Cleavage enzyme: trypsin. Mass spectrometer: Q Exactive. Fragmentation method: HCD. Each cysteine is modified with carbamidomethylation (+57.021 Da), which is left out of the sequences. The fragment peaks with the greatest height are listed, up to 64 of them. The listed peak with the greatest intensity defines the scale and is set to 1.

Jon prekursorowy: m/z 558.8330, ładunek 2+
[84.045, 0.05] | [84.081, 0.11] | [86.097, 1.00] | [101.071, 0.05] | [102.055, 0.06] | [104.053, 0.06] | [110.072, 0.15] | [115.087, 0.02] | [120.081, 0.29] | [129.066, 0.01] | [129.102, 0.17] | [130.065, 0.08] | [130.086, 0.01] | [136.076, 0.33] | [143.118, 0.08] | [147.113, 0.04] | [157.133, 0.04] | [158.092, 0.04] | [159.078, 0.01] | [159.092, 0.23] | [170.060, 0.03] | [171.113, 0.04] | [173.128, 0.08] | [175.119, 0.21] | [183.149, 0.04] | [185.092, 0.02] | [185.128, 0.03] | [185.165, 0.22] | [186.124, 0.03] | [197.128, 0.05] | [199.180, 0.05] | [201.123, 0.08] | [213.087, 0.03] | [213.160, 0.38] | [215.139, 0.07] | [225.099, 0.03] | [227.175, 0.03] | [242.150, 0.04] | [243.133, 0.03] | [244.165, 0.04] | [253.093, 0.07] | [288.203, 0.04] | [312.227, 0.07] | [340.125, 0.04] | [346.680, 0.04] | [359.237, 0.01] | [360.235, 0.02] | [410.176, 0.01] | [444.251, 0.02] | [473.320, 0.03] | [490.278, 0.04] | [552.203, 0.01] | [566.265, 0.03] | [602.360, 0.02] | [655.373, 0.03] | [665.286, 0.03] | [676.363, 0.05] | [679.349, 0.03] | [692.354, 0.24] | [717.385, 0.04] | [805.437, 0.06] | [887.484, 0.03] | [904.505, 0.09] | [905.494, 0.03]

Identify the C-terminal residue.
Arginine, i.e. R.

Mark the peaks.
ion	m/z
Imm-L/I	86.10
b2	213.16
Imm-F	120.08
y5	692.35
a2	185.17
y1	175.12
y7	904.51
b3	312.23
y6	805.44
y5(2+)	346.68
y1-17	158.09
y7-17	887.48

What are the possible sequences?
VLVIPICFR
Chance of being right: 0.99

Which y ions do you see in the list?
y1, y5, y6 and y7.

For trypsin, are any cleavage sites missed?
The peptide contains none.

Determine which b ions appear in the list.
b2 and b3.